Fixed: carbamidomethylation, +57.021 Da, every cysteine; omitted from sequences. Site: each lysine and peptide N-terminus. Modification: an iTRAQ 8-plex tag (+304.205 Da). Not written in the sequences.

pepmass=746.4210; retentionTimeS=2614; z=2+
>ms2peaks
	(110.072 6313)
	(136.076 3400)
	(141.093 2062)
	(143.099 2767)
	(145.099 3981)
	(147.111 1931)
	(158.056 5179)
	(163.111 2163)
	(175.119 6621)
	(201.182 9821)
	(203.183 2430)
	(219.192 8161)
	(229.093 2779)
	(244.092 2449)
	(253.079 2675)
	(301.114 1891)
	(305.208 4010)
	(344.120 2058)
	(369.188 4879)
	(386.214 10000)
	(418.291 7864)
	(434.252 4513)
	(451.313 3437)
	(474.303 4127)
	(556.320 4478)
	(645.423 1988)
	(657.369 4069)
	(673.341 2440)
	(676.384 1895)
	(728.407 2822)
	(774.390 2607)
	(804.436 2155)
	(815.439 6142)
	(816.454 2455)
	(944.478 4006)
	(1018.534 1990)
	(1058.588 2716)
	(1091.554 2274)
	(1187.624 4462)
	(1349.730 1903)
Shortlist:
- ELEINDLVSR	probable
Modified residues: only the fixed ones
Calculated monoisotopic mass: 1490.8247 Da
Mass error: +1.8 ppm
Intensity explained: 16%
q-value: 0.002
Organism: Penaeus vannamei
Observed mass: 1490.827 Da
Order not shown by the fragments: L2-E3, I4-D6, L7-S9
Peak annotations:
y1 175.12
b1 434.25
y4 474.30
b3 676.38
y7 816.45
b6 1018.53
y9 1058.59

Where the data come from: Material from Penaeus vannamei was analysed. Sample conditions: material: hepatopancreas; treatment: white spot syndrome virus infection; time: 12 h post infection. Proteins were proteolysed with trypsin. Measurements were performed with Q Exactive HF as the instrument.